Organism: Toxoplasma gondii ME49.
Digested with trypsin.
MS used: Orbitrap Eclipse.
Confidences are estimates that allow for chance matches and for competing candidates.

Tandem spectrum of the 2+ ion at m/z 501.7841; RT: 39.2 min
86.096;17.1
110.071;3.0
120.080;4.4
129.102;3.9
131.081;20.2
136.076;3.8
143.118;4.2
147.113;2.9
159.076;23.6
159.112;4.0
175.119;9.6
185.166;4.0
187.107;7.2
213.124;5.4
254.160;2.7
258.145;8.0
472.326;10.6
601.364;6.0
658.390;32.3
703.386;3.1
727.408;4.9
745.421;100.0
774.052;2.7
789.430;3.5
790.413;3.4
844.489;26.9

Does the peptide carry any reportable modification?
No modifications to list.

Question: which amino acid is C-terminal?
R (arginine).

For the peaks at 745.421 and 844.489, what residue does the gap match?
Measured gap 99.068 versus residue mass 99.068: a match to valine (V).

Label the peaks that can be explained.
imm L/I 86.096; a2 131.081; b2 159.076; int. VS-CO 159.112; y1 175.119; int. VS 187.107; b3 258.145; y4 472.326; y5 601.364; y6 658.390; y7-H2O 727.408; y7 745.421; y8 844.489

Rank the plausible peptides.
SAVSGEALLR
Estimated confidence: 99%

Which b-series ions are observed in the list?
b2 and b3.

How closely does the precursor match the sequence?
m/z (calc) = 501.7826; error = +3.1 ppm.